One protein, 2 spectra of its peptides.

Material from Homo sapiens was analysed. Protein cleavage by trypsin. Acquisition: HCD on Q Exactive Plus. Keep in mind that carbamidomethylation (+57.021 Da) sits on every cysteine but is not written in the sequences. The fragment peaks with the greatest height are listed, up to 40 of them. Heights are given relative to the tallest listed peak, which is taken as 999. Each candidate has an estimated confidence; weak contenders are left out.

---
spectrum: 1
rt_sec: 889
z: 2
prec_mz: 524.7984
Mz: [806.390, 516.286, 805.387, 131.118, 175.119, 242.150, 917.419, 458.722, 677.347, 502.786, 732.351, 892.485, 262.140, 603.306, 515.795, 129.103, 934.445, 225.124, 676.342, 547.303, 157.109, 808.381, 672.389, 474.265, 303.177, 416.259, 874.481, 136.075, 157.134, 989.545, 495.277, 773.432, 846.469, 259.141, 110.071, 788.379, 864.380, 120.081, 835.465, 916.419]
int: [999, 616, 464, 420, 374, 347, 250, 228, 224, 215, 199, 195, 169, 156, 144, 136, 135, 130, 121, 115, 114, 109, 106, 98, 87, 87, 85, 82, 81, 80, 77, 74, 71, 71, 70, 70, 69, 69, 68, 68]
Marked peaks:
y1	175.12
y7	835.47
y8	892.49
b6	672.39
b7	773.43
b8	874.48
y1-H2O	157.11
y2-NH3	259.14
precursor-H2O++	515.80
precursor-NH3++	516.29
imm F	120.08
Sequence: RGPLTFTTR (confidence 0.99)

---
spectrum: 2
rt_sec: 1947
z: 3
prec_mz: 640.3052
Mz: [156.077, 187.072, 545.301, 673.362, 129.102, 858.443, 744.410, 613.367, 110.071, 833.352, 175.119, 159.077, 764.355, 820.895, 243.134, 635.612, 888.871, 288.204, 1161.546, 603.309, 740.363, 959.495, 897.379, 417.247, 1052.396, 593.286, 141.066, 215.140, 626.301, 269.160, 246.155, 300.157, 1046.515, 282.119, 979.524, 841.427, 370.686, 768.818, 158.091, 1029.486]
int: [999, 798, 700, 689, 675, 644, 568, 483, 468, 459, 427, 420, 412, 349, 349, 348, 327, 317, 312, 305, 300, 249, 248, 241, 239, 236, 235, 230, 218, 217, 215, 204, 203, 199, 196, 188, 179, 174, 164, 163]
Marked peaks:
y1	175.12
y2	288.20
y3	417.25
y4	545.30
y5	673.36
y6	744.41
y7	858.44
y8	959.50
y9	1046.52
y10	1161.55
b2	187.07
b3	300.16
y1-NH3	158.09
y7-NH3	841.43
y9-NH3	1029.49
a2	159.08
int. TL	215.14
int. EL	243.13
Sequence: GELEDTLDSTNAQQELR (confidence 0.99)

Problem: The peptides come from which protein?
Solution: Myosin-14 (MYH14, Q7Z406).